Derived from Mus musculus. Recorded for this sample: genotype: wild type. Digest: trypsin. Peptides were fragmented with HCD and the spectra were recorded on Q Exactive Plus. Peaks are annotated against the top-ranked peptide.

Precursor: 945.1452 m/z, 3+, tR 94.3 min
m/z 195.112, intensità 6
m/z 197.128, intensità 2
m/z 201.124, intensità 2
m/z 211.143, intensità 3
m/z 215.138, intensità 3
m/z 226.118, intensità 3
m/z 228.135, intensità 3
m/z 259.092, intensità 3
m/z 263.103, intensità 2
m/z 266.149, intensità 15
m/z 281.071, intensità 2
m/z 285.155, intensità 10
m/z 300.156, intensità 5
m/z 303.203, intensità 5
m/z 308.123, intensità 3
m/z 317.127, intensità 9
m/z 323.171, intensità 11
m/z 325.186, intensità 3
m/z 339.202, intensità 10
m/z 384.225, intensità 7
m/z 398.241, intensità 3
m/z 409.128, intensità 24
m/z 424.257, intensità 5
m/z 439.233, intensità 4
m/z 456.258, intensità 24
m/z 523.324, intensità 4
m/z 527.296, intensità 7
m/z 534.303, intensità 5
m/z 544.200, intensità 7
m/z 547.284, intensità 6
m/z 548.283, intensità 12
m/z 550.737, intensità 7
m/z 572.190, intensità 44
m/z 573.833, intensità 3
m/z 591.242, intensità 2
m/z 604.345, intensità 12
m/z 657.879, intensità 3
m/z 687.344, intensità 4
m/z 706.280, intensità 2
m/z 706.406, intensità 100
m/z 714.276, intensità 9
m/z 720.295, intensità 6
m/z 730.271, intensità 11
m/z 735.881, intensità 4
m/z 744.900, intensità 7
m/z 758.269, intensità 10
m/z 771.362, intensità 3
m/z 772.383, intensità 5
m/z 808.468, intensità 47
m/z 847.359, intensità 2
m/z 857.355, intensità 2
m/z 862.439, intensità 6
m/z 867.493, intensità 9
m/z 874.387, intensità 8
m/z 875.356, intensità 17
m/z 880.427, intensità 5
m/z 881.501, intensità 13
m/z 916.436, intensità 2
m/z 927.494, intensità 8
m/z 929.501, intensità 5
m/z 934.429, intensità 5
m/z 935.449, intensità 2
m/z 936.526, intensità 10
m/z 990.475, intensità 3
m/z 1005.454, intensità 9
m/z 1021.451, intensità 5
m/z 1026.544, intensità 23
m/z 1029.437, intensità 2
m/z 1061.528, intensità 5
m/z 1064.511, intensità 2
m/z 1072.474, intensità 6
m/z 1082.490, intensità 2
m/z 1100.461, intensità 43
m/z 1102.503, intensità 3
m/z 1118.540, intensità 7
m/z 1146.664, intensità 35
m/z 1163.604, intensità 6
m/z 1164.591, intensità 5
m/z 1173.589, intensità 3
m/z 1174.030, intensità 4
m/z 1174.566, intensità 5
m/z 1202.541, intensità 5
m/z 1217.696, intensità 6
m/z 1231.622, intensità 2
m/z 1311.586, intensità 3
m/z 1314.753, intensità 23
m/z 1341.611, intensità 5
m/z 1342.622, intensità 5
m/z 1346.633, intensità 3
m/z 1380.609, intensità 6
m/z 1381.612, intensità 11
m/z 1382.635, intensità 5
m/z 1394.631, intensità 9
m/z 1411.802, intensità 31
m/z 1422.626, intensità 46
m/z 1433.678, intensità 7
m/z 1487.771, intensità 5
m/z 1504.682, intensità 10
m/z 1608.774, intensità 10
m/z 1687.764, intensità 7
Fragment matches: {"y4": 456.258, "y5": 527.296, "y8": 808.468, "y9": 936.526, "y11": 1146.664, "y11++": 573.833, "y12": 1217.696, "y13": 1314.753, "y13++": 657.879, "y14": 1411.802, "y14++": 706.406, "y17++": 867.493, "y23++": 1163.604, "b2": 308.123, "b7": 875.356, "b9": 1029.437, "b10": 1100.461, "b10++": 550.737, "b13": 1422.626, "b16": 1687.764, "y4-NH3": 439.233, "b5-H2O": 591.242, "b7-H2O": 857.355, "a7": 847.359, "a10": 1072.474, "a13": 1394.631, "int(PP)": 195.112, "int(PL)": 211.143, "int(PQ)": 226.118, "int(APP)": 266.149, "int(PPQ)": 323.171, "int(PLQ)": 339.202, "int(PGAPPQ)": 548.283, "int(PPAPLQ)": 604.345}
Assignment: (cam)-YSEATEHPGAPPQPPAPLQPALAPPSR
Reliability: 50%
Also possible: none in contention
Measured neutral mass: 2832.414 Da